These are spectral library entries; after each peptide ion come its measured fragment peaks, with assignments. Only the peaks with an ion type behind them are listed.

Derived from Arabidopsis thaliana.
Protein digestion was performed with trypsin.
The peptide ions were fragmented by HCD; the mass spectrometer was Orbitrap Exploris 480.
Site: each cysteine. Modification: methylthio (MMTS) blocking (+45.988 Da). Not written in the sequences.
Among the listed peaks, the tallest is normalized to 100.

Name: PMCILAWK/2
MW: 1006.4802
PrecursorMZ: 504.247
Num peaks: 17
129.1027 27 y1-H2O
130.0868 26 y1-NH3
147.1133 48 y1
159.0921 46 Imm-W
201.1066 100 a2
229.1016 41 b2
263.0894 14 CI internal
333.1936 46 y2
376.1732 34 CIL internal
378.0996 21 b3
394.1303 30 MCI internal
404.2300 35 y3
447.2122 32 y7-NH3^2
517.3156 18 y4
604.2662 14 b5
779.3939 66 y6
910.4382 49 y7
Match confidence: 99%

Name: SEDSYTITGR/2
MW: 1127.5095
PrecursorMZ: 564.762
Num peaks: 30
136.0761 18 Imm-Y
158.0931 3 y1-NH3
175.0719 3 DS-CO internal
175.1194 12 y1
187.1449 3 TI-CO internal
189.0875 87 a2
199.0721 3 b2-H2O
203.0668 7 DS internal
215.1146 3 y2-NH3
215.1396 4 TI internal
217.0825 55 b2
227.0670 3 ED-H2O internal
232.1412 7 y2
245.0778 4 ED internal
265.1187 2 YT internal
314.0988 7 b3-H2O
316.1628 6 y3-NH3
332.1096 19 b3
333.1890 27 y3
401.1307 8 b4-H2O
419.1420 5 b4
446.2728 27 y4
467.1796 4 DSYT internal
547.3210 78 y5
710.3845 42 y6
779.4073 5 y7-H2O
797.4168 53 y7
894.4324 10 y8-H2O
912.4439 100 y8
1023.4799 4 y9-H2O
Match confidence: 99%

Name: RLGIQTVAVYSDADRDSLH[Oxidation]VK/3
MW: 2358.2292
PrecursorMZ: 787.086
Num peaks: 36
129.1025 92 y1-H2O
130.0865 30 y1-NH3
136.0761 86 Imm-Y
147.1133 43 y1
246.1820 31 y2
326.2013 13 b6-H2O^2
335.2060 14 b6^2
375.7359 40 b7-H2O^2
382.2079 16 y3-NH3
384.7404 19 b7^2
399.2361 12 y3
420.2598 35 b8^2
435.7441 32 y7^2
528.7766 69 y9^2
568.3547 10 b5
599.3487 17 y5
669.4080 32 b6
711.3404 25 y12^2
714.3753 15 y6
760.8713 19 y13^2
768.4778 39 b7
781.0804 31 precursor-H2O^3
781.4120 100 precursor-NH3^3
823.4301 11 b15^2
839.5096 68 b8
880.9543 52 b16^2
910.5875 17 a9
938.5818 46 b9
1056.5491 14 y9
1057.5416 93 b19^2
1093.0765 42 y20-H2O^2
1101.6417 15 b10
1107.0742 34 b20^2
1258.6056 26 y11
1303.7076 43 b12
1421.6656 27 y12
Match confidence: 90%

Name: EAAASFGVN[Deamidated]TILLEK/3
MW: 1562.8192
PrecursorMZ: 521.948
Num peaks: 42
120.0811 53 Imm-F
129.1025 31 y1-H2O
130.0866 7 y1-NH3
143.0818 10 AA internal
147.1132 19 y1
157.0977 6 GV internal
159.0768 5 AS internal
173.0925 11 a2
183.0770 7 b2-H2O
189.0875 12 N[Deamidated]T-CO internal
199.1810 12 IL-CO internal
201.0877 10 b2
205.0977 7 FG internal
207.1134 20 SF-CO internal
217.0826 13 N[Deamidated]T internal
227.1761 20 IL internal
230.1141 6 AAS internal
235.1083 10 SF internal
254.1144 17 b3-H2O
258.1458 16 y2-H2O
272.1246 9 b3
276.1561 19 y2
292.1300 13 SFG internal
312.1565 17 N[Deamidated]TI-H2O internal
325.1516 12 b4-H2O
330.1664 20 N[Deamidated]TI internal
343.1630 5 b4
363.1673 7 ASFG internal
389.2404 32 y3
407.2403 5 y7-H2O^2
412.1833 16 b5-H2O
430.1929 9 b5
443.2508 19 N[Deamidated]TIL internal
502.3242 41 y4
615.4088 31 y5
616.2736 18 b7-H2O
634.2837 9 b7
716.4576 16 y6
813.4686 6 y7-H2O
831.4841 100 y7
930.5571 6 y8
987.5748 13 y9
Match confidence: 99%

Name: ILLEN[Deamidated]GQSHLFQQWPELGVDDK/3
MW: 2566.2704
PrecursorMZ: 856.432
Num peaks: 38
120.0811 7 Imm-F
129.1026 11 y1-H2O
130.0869 4 y1-NH3
147.1134 7 y1
159.0921 30 Imm-W
199.1811 100 a2
215.1399 10 LE-CO internal
227.1036 6 PE internal
227.1761 83 b2
243.1347 11 LE internal
262.1407 21 y2
340.1881 4 PEL internal
340.2601 7 b3
356.2188 4 LLE internal
377.1679 15 y3
436.7230 6 y8^2
533.2574 27 y5
611.3065 8 PELGVD internal
646.3430 20 y6
775.3831 7 y7
854.4308 6 y8-H2O
872.4385 87 y8
899.9470 3 y15^2
992.4851 13 y17^2
1049.9976 19 y18^2
1058.5187 23 y9
1105.5135 6 y19-H2O^2
1106.0094 12 y19-NH3^2
1114.5209 11 y19^2
1162.5559 7 y20-NH3^2
1169.5551 7 y10-NH3
1171.0616 16 y20^2
1186.5793 5 y10
1297.6074 4 y11-NH3
1314.6451 5 y11
1461.7051 15 y12
1509.7770 4 b13
1574.7878 8 y13
Match confidence: 99%